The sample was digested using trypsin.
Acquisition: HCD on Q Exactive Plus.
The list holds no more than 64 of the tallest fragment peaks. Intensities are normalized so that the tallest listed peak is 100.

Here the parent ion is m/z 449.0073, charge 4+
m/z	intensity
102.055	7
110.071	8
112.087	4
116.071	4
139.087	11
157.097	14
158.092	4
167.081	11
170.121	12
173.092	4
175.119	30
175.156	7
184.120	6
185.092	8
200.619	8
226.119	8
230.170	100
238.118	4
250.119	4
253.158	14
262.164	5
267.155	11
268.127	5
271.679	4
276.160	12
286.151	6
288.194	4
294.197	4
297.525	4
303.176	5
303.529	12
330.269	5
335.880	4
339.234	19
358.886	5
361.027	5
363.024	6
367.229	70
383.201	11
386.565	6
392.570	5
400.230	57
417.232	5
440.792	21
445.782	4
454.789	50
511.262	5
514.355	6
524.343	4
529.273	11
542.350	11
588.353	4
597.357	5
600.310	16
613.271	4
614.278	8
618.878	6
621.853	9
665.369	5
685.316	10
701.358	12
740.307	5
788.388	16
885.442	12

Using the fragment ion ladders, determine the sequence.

Precursor m/z 449.0073, charge 4+, neutral mass 1792.000 Da.

Reading from the C-terminal end, the y series starts at water plus a proton (19.018):
y1 175.119: +156.101 = R
y2 303.176: +128.057 = Q
y3 400.230: +97.054 = P
y4 529.273: +129.043 = E
y5 600.310: +71.037 = A
y6 701.358: +101.048 = T
y7 788.388: +87.030 = S
y8 885.442: +97.054 = P
Whole peptide (MH+) minus the last y ion: 907.57 = an unassigned stretch

Partial sequence: [907.57 Da]PSTAEPQR.

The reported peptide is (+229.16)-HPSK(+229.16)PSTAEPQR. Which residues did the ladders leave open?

907.57 = (+229.16)-HPSK(+229.16) (calculated 907.565)
Total: 1792.000 Da calculated, 1792.000 Da from the precursor.

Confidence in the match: 99%
Annotated peaks:
ion	m/z
immonium E	102.055
immonium H	110.071
immonium R-NH3	112.087
int. PS-CO	157.097
y(1)-NH3	158.092
int. PS-H2O	167.081
int. TA	173.092
y(1)	175.119
b(1)²⁺	184.120
int. PS	185.092
y(3)²⁺	200.619
int. PQ	226.119
intact tag	230.170
b(3)-H2O²⁺	267.155
b(3)²⁺	276.160
y(2)-NH3	286.151
y(2)	303.176
b(4)³⁺	303.529
b(5)³⁺	335.880
a(1)	339.234
b(1)	367.229
y(3)-NH3	383.201
y(3)	400.230
b(4)-H2O²⁺	445.782
b(4)²⁺	454.789
y(4)-H2O	511.262
int. PSK(+229.16)-H2O	524.343
y(4)	529.273
int. PSK(+229.16)	542.350
b(7)-H2O²⁺	588.353
b(7)²⁺	597.357
y(5)	600.310
y(9)²⁺	621.853
y(10)²⁺	665.369
y(6)	701.358
y(7)	788.388
y(8)	885.442